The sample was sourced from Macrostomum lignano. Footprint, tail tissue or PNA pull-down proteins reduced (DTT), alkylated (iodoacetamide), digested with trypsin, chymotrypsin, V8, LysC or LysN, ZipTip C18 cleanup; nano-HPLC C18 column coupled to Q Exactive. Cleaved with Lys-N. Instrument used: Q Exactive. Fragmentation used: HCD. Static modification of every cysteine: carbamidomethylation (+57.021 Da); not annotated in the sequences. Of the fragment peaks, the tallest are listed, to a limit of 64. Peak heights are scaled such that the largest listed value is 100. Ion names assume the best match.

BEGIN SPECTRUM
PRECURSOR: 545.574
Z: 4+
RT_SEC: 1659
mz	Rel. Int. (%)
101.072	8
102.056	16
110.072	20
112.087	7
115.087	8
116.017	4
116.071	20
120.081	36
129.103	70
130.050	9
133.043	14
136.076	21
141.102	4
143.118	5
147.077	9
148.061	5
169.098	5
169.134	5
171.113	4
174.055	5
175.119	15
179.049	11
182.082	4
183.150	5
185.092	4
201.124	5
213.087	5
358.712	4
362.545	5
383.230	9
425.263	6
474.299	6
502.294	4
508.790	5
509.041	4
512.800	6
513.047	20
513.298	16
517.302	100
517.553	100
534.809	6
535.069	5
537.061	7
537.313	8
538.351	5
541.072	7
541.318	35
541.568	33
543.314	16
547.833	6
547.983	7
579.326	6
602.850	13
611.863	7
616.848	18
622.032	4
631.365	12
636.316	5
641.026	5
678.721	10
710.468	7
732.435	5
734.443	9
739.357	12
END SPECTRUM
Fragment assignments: 425.263 (y3 +HRL); 538.351 (y4 +I); 474.299 (y8++); 547.833 (y9++ +F); 611.863 (y10++ +Q); 732.435 (y13++ +AGL); 358.712 (b6++); 543.314 (b10++); 362.545 (b10+++); 616.848 (b11++ +F); 547.983 (b15+++); 631.365 (b17+++ +IH); 734.443 (y6-NH3); 541.072 (prec-H2O++++); 541.318 (prec-NH3++++); 101.072 (immonium Q); 110.072 (immonium H); 112.087 (immonium R-NH3); 120.081 (immonium F); 541.568 (prec-NH3++++ isotope)
Proposed sequence: KTRSSRAGLQFPVGRIHRL (fairly confident, 90%)
Formula: C95H163N35O24 | Monoisotopic mass: 2178.2610 Da | Explained intensity: 29% | Cleavages seen: 7 of 18 | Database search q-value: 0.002 | Neutral mass: 2178.267 Da | Residues whose order the peaks leave open: K1-R6, A7-L9, P12-R15, R18-L19